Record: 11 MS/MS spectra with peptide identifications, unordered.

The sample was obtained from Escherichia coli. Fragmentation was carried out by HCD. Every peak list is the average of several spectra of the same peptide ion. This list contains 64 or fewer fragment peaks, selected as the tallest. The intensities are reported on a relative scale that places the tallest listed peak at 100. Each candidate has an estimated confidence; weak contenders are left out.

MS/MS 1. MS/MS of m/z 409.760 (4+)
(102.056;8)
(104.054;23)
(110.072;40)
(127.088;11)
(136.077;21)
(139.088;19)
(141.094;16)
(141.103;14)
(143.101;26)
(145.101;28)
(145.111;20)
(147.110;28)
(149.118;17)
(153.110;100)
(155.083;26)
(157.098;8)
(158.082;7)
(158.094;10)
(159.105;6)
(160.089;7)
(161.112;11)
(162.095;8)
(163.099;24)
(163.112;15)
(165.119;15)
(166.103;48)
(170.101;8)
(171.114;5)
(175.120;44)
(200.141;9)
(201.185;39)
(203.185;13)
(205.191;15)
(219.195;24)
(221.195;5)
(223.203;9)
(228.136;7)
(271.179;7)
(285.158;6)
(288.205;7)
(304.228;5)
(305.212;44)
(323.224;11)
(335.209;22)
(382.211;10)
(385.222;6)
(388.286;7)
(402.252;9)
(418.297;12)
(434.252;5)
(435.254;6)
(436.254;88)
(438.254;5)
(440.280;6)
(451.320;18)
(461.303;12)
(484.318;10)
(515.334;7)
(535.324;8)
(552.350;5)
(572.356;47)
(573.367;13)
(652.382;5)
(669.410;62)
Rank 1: (itraq8)-MVK(itraq8)PGINLR [0.99]
Theoretical neutral mass: 1635.0115 Da
Matched intensity: 37%
Taxon: Escherichia coli
Residues whose order the peaks leave open: none
Peak labels: y1 = 175.120, y2 = 288.205, y3 = 402.252, y4 = 515.334, y5 = 572.356, y6 = 669.410, y6^2 = 335.209, b1 = 436.254, b2 = 535.324, b3^2 = 484.318, y1-NH3 = 158.094, y2-NH3 = 271.179, y3-NH3 = 385.222, y6-NH3 = 652.382, b5-H2O^2 = 552.350, internal GIN = 285.158, internal PGIN = 382.211, M immonium = 104.054, intact tag = 305.212, y5 M+1 = 573.367

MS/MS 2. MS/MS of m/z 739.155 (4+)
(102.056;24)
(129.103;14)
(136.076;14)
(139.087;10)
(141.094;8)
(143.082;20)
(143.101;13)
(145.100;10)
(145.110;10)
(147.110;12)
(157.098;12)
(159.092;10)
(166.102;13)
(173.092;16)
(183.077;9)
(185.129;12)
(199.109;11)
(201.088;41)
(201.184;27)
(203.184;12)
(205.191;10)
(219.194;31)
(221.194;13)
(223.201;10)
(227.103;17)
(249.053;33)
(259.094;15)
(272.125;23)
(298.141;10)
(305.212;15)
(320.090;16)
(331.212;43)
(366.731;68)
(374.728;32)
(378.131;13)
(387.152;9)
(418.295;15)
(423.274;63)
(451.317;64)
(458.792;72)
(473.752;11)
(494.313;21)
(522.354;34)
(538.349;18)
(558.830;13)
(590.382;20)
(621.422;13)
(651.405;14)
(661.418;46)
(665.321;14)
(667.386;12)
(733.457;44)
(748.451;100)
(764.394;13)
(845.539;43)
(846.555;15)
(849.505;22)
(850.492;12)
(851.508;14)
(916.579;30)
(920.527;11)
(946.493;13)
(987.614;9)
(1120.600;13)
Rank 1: (itraq8)-LTAAAIAAEAGVDDFLAEATPEAK(itraq8) [0.99]
Theoretical neutral mass: 2952.5905 Da
Matched intensity: 39%
Taxon: Escherichia coli
Residues whose order the peaks leave open: T2-A3, A5-I6, E9-L16, A17-E18
Peak labels: y1 = 451.317, y2 = 522.354, y3 = 651.405, y4 = 748.451, y4^2 = 374.728, y5 = 849.505, y6 = 920.527, y8 = 1120.600, b1 = 418.295, b3 = 590.382, b4 = 661.418, b6 = 845.539, b7 = 916.579, b8 = 987.614, internal AAE = 272.125, internal PEA = 298.141, internal DDF = 378.131, internal GVDD = 387.152, E immonium = 102.056, intact tag = 305.212, b6 M+1 = 846.555

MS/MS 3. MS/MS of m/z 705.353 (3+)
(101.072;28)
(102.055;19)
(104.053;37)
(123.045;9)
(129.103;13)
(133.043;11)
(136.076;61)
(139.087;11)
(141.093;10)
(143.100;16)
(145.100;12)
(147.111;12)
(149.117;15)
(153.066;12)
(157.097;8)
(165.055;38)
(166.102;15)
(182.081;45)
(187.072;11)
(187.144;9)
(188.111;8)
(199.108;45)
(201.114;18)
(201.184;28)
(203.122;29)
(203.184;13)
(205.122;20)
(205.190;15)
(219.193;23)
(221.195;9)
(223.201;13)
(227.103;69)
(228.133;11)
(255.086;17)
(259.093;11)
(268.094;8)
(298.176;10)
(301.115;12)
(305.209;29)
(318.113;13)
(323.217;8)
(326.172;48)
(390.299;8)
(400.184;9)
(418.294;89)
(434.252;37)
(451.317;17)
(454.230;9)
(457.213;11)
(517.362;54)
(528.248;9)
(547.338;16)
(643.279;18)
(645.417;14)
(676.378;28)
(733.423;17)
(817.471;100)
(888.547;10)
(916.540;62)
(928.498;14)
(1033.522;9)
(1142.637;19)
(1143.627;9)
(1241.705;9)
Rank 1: (itraq8)-IVQGDVPEVMADC(cam)TIY [0.99]
Theoretical neutral mass: 2113.0378 Da
Matched intensity: 51%
Taxon: Escherichia coli
Residues whose order the peaks leave open: G4-D5, P7-E8, M10-I15
Peak labels: y1 = 182.081, b1 = 418.294, b2 = 517.362, b3 = 645.417, b5 = 817.471, b6 = 916.540, b8 = 1142.637, b9 = 1241.705, a1 = 390.299, a6 = 888.547, internal QGD = 301.115, internal MAD = 318.113, internal VPE = 326.172, internal VQGD = 400.184, internal PEVM = 457.213, internal PEVMA = 528.248, internal PEVMAD = 643.279, Q immonium = 101.072, E immonium = 102.055, M immonium = 104.053, C(cam) immonium = 133.043, Y immonium = 136.076, intact tag = 305.209, b8 M+1 = 1143.627

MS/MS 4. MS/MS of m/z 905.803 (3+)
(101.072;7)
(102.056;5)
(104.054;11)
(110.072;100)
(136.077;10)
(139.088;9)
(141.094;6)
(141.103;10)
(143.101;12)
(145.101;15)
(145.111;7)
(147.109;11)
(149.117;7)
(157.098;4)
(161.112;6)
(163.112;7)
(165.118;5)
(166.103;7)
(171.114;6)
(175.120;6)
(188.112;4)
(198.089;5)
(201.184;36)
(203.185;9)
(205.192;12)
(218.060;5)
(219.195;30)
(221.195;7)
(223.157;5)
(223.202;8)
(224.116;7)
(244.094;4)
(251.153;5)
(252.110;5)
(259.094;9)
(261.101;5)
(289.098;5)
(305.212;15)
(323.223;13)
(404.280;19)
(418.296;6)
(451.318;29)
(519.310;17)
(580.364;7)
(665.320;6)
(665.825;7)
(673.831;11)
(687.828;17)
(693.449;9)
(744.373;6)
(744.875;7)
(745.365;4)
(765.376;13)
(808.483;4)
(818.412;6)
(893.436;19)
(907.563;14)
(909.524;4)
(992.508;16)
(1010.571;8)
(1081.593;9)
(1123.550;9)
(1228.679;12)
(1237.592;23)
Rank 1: (itraq8)-VDMDQVMNHLFATTDLEK(itraq8) [0.99]
Theoretical neutral mass: 2714.3869 Da
Matched intensity: 54%
Taxon: Escherichia coli
Residues whose order the peaks leave open: M3-D4, F11-A12
Peak labels: y1 = 451.318, y2 = 580.364, y3 = 693.449, y4 = 808.483, y5 = 909.524, y6 = 1010.571, y8 = 1228.679, b1 = 404.280, b2 = 519.310, b4 = 765.376, b5 = 893.436, b6 = 992.508, b7 = 1123.550, b8 = 1237.592, b9^2 = 687.828, b10^2 = 744.373, internal HL-CO = 223.157, internal NH-CO = 224.116, internal DQ = 244.094, internal HL = 251.153, internal NH = 252.110, Q immonium = 101.072, E immonium = 102.056, M immonium = 104.054, H immonium = 110.072, intact tag = 305.212, b10^2 M+1 = 744.875, b10^2 M+2 = 745.365

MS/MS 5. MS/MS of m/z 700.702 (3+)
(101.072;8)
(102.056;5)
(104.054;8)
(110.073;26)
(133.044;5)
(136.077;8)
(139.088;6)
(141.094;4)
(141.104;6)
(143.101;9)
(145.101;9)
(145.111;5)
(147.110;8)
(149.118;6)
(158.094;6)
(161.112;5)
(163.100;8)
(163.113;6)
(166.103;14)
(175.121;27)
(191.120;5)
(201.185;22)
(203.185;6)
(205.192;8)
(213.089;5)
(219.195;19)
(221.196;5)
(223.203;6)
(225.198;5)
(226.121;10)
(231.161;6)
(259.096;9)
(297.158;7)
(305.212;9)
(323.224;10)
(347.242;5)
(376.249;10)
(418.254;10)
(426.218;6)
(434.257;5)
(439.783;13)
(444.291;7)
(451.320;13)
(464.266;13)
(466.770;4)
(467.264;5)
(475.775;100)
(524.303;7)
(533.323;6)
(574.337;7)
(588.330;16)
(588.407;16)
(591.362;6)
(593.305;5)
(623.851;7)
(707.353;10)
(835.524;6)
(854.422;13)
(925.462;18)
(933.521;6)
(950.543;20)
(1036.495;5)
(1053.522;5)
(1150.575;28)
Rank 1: (itraq8)-RFLNDPQAFNEAFAR [0.99]
Theoretical neutral mass: 2099.0855 Da
Matched intensity: 53%
Taxon: Escherichia coli
Residues whose order the peaks leave open: F2-N4, A12-A14
Peak labels: y1 = 175.121, y4 = 464.266, y5 = 593.305, y5^2 = 297.158, y6 = 707.353, y7 = 854.422, y8 = 925.462, y9 = 1053.522, y10 = 1150.575, b1^2 = 231.161, b4 = 835.524, b5 = 950.543, b5^2 = 475.775, b6^2 = 524.303, b7^2 = 588.330, b8^2 = 623.851, y1-NH3 = 158.094, y9-NH3 = 1036.495, b2-NH3 = 591.362, b5-NH3 = 933.521, b5-H2O^2 = 466.770, b5-NH3^2 = 467.264, internal DP = 213.089, internal PQ = 226.121, Q immonium = 101.072, E immonium = 102.056, intact tag = 305.212

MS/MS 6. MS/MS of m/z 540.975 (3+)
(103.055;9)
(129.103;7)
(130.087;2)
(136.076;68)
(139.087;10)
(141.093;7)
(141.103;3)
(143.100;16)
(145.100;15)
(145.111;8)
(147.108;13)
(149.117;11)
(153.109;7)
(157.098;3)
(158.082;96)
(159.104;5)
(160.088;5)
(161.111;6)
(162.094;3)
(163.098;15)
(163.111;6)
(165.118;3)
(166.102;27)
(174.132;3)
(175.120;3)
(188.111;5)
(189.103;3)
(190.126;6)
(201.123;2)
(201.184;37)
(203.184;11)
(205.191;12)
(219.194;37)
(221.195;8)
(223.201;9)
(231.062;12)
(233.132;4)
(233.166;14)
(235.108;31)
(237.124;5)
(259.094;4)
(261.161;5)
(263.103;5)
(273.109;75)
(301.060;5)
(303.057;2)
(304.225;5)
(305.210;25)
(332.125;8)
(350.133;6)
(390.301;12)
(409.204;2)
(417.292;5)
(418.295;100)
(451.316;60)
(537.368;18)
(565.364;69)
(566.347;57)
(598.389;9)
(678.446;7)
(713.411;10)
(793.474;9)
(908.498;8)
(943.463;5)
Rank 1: (itraq8)-LFIDN(deam)FDK(itraq8) [0.99]
Theoretical neutral mass: 1619.9020 Da
Matched intensity: 36%
Taxon: Escherichia coli
Residues whose order the peaks leave open: none
Peak labels: y1 = 451.316, y2 = 566.347, y3 = 713.411, y5 = 943.463, b1 = 418.295, b2 = 565.364, b3 = 678.446, b4 = 793.474, b5 = 908.498, a1 = 390.301, a2 = 537.368, intact tag = 305.210

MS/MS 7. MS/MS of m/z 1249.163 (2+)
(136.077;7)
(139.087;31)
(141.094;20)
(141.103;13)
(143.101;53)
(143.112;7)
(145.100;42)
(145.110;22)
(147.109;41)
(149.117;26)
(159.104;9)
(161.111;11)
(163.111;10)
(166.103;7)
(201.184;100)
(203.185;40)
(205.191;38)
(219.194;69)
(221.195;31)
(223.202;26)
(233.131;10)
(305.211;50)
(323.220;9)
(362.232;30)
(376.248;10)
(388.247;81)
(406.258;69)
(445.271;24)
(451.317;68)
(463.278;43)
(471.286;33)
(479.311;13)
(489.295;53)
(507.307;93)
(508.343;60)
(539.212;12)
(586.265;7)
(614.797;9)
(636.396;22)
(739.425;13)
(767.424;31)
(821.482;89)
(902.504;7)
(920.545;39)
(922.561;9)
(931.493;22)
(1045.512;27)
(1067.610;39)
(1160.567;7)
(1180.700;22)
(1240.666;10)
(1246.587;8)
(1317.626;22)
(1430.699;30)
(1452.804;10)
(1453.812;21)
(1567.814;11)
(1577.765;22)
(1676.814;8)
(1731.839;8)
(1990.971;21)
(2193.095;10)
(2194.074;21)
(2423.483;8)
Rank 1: (itraq8)-TTPYYDNSALFVGQQGK(itraq8) [0.99]
Theoretical neutral mass: 2496.3110 Da
Matched intensity: 45%
Taxon: Escherichia coli
Residues whose order the peaks leave open: P3-Y4, N7-S8, G13-Q14
Peak labels: y1 = 451.317, y2 = 508.343, y3 = 636.396, y5 = 821.482, y6 = 920.545, y7 = 1067.610, y8 = 1180.700, y11 = 1452.804, y12 = 1567.814, b1 = 406.258, b2 = 507.307, b4 = 767.424, b6 = 1045.512, b8 = 1246.587, b9 = 1317.626, b10 = 1430.699, b11 = 1577.765, b2-H2O = 489.295, a2 = 479.311, a4 = 739.425, internal PYYD = 539.212, Y immonium = 136.077, intact tag = 305.211

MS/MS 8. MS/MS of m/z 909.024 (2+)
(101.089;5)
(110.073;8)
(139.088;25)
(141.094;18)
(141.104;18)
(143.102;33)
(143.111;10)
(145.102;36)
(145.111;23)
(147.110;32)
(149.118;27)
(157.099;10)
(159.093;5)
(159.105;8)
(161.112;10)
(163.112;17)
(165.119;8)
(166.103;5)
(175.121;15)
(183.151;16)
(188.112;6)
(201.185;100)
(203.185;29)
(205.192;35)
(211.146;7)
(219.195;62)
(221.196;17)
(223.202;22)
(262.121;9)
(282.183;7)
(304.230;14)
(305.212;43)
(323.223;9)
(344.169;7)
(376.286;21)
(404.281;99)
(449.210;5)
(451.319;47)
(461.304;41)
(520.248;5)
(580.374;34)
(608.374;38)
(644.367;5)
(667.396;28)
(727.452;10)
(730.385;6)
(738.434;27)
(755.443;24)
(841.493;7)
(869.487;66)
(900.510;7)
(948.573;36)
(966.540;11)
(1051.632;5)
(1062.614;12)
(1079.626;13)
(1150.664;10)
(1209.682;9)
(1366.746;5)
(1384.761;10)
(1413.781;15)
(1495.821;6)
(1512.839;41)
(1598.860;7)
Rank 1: (itraq8)-VGFFNPIASEK(itraq8) [0.99]
Theoretical neutral mass: 1816.0344 Da
Matched intensity: 45%
Taxon: Escherichia coli
Residues whose order the peaks leave open: S9-E10
Peak labels: y1 = 451.319, y3 = 667.396, y4 = 738.434, y6 = 948.573, y7 = 1062.614, y8 = 1209.682, y10 = 1413.781, b1 = 404.281, b2 = 461.304, b3 = 608.374, b4 = 755.443, b5 = 869.487, b6 = 966.540, b7 = 1079.626, b8 = 1150.664, b10 = 1366.746, a1 = 376.286, a4 = 727.452, a5 = 841.493, a7 = 1051.632, precursor-NH3^2 = 900.510, internal PI-CO = 183.151, internal PI = 211.146, internal FN = 262.121, internal PIA = 282.183, intact tag = 305.212

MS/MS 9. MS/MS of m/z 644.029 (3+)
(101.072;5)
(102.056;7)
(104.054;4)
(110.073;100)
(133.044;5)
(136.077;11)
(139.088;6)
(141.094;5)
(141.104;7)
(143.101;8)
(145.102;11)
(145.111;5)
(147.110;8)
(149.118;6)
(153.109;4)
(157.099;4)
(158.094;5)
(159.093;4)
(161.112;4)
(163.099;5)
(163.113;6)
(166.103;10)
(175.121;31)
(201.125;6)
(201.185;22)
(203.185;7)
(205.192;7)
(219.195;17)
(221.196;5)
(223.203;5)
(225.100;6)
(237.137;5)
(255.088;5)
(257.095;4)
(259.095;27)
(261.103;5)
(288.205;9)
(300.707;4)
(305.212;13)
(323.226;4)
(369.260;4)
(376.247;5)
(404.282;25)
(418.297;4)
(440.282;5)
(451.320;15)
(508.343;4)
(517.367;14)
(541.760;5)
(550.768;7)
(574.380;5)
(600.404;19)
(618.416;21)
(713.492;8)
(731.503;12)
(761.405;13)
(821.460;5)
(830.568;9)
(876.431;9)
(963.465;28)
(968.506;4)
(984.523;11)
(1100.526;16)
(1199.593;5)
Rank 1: (itraq8)-VLTIVHSDC(cam)ALLER [0.99]
Theoretical neutral mass: 1929.0660 Da
Matched intensity: 55%
Taxon: Escherichia coli
Residues whose order the peaks leave open: C9-E13
Peak labels: y1 = 175.121, y6 = 761.405, y7 = 876.431, y8 = 963.465, y9 = 1100.526, y9^2 = 550.768, y10 = 1199.593, b1 = 404.282, b2 = 517.367, b3 = 618.416, b4 = 731.503, b5 = 830.568, y1-NH3 = 158.094, y9-H2O^2 = 541.760, b3-H2O = 600.404, b4-H2O = 713.492, internal HS = 225.100, internal VH = 237.137, E immonium = 102.056, H immonium = 110.073, C(cam) immonium = 133.044, intact tag = 305.212

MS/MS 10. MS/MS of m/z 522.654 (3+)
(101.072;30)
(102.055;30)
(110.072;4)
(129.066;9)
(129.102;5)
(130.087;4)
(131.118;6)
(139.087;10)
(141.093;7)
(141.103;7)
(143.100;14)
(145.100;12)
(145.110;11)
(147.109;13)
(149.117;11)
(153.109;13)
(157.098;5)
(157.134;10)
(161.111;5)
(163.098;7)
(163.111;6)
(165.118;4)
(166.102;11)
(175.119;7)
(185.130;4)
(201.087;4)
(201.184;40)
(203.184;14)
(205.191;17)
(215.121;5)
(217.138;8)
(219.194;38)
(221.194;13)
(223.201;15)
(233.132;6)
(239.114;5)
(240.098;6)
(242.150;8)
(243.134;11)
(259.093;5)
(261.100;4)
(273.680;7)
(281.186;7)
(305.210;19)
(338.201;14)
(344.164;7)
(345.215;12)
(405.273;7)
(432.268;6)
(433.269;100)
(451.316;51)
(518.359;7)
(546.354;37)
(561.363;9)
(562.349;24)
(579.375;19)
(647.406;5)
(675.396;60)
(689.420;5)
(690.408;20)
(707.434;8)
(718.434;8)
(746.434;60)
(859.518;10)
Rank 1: (itraq8)-QIEALQQK(itraq8) [0.99]
Theoretical neutral mass: 1564.9398 Da
Matched intensity: 58%
Taxon: Escherichia coli
Residues whose order the peaks leave open: none
Peak labels: y1 = 451.316, y2 = 579.375, y3 = 707.434, b1 = 433.269, b2 = 546.354, b3 = 675.396, b4 = 746.434, b5 = 859.518, y2-H2O = 561.363, y2-NH3 = 562.349, y3-H2O = 689.420, y3-NH3 = 690.408, a1 = 405.273, a2 = 518.359, a3 = 647.406, a4 = 718.434, internal AL-CO = 157.134, internal AL = 185.130, internal EA = 201.087, internal LQ = 242.150, internal IE = 243.134, Q immonium = 101.072, E immonium = 102.055, intact tag = 305.210

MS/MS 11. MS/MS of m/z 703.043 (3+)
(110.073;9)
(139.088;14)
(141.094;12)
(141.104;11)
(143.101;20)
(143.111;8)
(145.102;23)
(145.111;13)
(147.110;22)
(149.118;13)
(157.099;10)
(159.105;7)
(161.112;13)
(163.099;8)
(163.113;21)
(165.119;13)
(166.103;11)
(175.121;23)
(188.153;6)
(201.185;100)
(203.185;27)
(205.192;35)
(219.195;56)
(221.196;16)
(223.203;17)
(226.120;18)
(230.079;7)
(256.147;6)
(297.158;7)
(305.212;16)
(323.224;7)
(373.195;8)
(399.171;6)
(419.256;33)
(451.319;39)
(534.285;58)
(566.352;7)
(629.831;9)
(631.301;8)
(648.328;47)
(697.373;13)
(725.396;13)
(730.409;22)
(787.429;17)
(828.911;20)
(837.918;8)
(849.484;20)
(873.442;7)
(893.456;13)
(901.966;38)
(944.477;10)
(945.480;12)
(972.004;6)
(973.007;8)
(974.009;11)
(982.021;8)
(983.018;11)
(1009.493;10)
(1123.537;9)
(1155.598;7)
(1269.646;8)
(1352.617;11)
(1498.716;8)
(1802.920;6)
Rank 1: (itraq8)-NDNPQAASRPWDK(itraq8) [0.99]
Theoretical neutral mass: 2106.1068 Da
Matched intensity: 32%
Taxon: Escherichia coli
Residues whose order the peaks leave open: P4-Q5, A7-R9, P10-W11
Peak labels: y1 = 451.319, y2 = 566.352, y4 = 849.484, y10^2 = 730.409, y11^2 = 787.429, b1 = 419.256, b2 = 534.285, b3 = 648.328, b5 = 873.442, b6 = 944.477, b9^2 = 629.831, b12^2 = 828.911, b3-NH3 = 631.301, precursor-NH3^3 = 697.373, internal PQA = 297.158, internal PWD = 399.171, intact tag = 305.212